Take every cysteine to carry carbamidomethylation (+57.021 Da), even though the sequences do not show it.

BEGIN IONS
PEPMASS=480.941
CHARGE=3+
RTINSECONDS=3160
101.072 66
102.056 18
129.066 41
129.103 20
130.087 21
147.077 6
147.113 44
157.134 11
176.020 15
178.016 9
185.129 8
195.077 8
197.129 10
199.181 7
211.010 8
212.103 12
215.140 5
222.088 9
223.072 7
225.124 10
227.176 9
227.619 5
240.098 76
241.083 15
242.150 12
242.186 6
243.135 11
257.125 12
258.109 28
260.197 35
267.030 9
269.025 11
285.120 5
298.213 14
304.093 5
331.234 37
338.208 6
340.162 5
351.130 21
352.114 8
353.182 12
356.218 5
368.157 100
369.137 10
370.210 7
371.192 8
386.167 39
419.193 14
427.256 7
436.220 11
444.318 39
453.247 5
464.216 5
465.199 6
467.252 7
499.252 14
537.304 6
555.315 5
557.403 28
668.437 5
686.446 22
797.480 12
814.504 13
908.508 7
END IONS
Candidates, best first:
  EQQLQQELLALK | 99%
Formula: C63H109N17O21
Theoretical neutral mass: 1439.7984 Da
Intensity explained: 75%
Bond coverage: 10 of 11
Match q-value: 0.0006
Observed mass: 1439.801 Da
Annotation: b3-H2O = 368.157 | b2-H2O = 240.098 | imm(Q) = 101.072 | y1 = 147.113 | y4 = 444.318 | b3 = 386.167 | y3 = 331.234 | y2 = 260.197 | y5 = 557.403 | b2 = 258.109 | y6 = 686.446 | y1-NH3 = 130.087 | y1-H2O = 129.103 | a1 = 102.056 | b2-NH3 = 241.083 | b4 = 499.252 | internal LLA = 298.213 | y7 = 814.504 | internal QQ = 257.125 | y7-NH3 = 797.480 | internal QL = 242.150 | internal QEL-H2O = 353.182 | internal EL = 243.135 | internal LA-CO = 157.134 | internal EL-H2O = 225.124 | b3-NH3 = 369.137 | internal LL = 227.176 | internal LA = 185.129 | internal QEL = 371.192 | internal ELLA = 427.256 | internal LL-CO = 199.181 | internal QQL = 370.210 | y2-H2O = 242.186 | internal ELL-H2O = 338.208 | internal ELL = 356.218 | internal EL-CO = 215.140 | y6-H2O = 668.437

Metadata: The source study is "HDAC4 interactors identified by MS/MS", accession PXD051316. Sample source (organism): Homo sapiens. Sample details: strain: SK-LMS-1; material: cell lysate; genotype: HDAC4-GFP expression; treatment: HDAC4-GFP pull-down (GFP-Trap beads); extract: immunoprecipitate, in-gel trypsin digest; method: nano LC-MS/MS, Top20 data-dependent acquisition. The proteins underwent trypsin digestion. Fragmentation technique: HCD.